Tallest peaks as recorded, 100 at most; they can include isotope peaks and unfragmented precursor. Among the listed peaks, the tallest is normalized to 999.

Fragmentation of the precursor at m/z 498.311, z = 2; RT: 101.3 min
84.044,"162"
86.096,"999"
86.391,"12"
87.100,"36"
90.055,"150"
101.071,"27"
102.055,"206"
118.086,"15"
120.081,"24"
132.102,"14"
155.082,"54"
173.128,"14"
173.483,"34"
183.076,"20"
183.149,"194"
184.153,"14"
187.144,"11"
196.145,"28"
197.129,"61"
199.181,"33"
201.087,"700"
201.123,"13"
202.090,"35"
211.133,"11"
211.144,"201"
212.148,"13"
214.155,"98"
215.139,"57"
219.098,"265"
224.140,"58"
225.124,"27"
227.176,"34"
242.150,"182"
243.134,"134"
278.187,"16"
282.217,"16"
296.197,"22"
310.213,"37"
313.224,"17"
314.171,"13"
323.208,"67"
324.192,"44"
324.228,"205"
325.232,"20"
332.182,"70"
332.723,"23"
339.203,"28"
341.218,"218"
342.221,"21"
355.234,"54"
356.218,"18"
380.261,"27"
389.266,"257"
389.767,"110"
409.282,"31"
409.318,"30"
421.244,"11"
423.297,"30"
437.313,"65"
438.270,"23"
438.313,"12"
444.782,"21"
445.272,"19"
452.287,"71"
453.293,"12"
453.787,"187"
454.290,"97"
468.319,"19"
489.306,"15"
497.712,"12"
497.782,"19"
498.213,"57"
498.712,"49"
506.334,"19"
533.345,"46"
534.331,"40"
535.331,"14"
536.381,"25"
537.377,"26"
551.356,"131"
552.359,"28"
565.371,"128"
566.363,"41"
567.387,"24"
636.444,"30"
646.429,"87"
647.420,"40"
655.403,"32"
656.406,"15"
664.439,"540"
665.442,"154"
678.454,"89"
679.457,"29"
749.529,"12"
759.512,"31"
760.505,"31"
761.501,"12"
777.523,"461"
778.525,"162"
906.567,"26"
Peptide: QLVPILIEA - 0.99
Molecular formula: C47H82N10O13 | Calculated monoisotopic mass: 994.6063 Da | Share of listed intensity explained: 77% | Bond coverage: 7 of 8 | Organism: Homo sapiens
Peak annotations: 90.06 y1, 219.10 y2, 332.18 y3, 655.40 y6, 242.15 b2, 341.22 b3, 438.27 b4, 551.36 b5, 664.44 b6, 777.52 b7, 906.57 b8, 201.09 y2-H2O, 314.17 y3-H2O, 224.14 b2-H2O, 225.12 b2-NH3, 323.21 b3-H2O, 324.19 b3-NH3, 421.24 b4-NH3, 533.35 b5-H2O, 534.33 b5-NH3, 646.43 b6-H2O, 759.51 b7-H2O, 101.07 a1, 214.16 a2, 313.22 a3, 636.44 a6, 749.53 a7, 489.31 prec-H2O^2+, 183.15 PI-CO internal, 197.13 VP internal, 199.18 IL-CO internal, 211.14 PI internal, 215.14 IE-CO internal, 227.18 IL internal, 243.13 IE internal, 310.21 LVP internal, 324.23 PIL internal, 356.22 LIE internal, 423.30 LVPI internal, 437.31 PILI internal, 84.04 Imm-E-H2O, 86.10 Imm-L/I, 102.06 Imm-E, 87.10 Imm-L/I M+1, 184.15 PI-CO internal M+1, 202.09 y2-H2O M+1, 212.15 PI internal M+1, 325.23 PIL internal M+1, 342.22 b3 M+1, 438.31 PILI internal M+1, 535.33 b5-NH3 M+1, 552.36 b5 M+1, 656.41 y6 M+1, 665.44 b6 M+1, 778.53 b7 M+1

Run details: Material from Homo sapiens was analysed. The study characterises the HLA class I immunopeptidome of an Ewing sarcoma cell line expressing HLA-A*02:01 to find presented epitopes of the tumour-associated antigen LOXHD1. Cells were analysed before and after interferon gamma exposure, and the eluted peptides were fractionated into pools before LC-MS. Conditions of this sample: run type: fraction series; strain: SK-N-MC expressing HLA-A*02:01; material: cells; health: Ewing sarcoma; treatment: interferon gamma; dose: 100 IU/mL; time: 24 h; extract: HLA class I peptides (bb7.2 immunoprecipitation); fraction: 2. Take into account that no protease digestion was applied to these peptides. For these measurements the instrument was Orbitrap Fusion and fragmentation was done by HCD.